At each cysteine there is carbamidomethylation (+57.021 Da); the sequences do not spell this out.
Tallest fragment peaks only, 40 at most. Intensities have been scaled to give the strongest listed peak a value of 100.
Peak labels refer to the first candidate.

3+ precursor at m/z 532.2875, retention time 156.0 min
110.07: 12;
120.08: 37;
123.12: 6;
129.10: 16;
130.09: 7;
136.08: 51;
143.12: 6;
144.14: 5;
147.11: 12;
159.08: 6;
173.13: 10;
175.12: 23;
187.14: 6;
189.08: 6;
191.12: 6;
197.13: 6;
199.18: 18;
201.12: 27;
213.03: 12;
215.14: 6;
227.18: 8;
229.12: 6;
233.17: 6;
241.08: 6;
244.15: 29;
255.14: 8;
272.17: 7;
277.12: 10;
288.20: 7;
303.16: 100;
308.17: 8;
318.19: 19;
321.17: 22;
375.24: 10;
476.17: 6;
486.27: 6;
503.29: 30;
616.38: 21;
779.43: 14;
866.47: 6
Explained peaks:
175.12 → y1+ +R
288.20 → y2+ +L
375.24 → y3+ +S
503.29 → y4+ +Q
616.38 → y5+ +L
779.43 → y6+ +Y
866.47 → y7+ +S
227.18 → b2+ +LL
486.27 → y4-NH3+
199.18 → a2+
136.08 → imm Y
Peptide: LLSAQESSYLQSLR, probability 0.99
Formula: C69H115N19O24; Theoretical neutral mass: 1593.8362 Da; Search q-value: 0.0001; Organism: Danio rerio

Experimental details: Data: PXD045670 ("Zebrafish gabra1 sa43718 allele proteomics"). Sample species: Danio rerio. Experimental condition: material: whole brain homogenate. The peptides result from digestion with trypsin. Mass spectrometer: Q Exactive.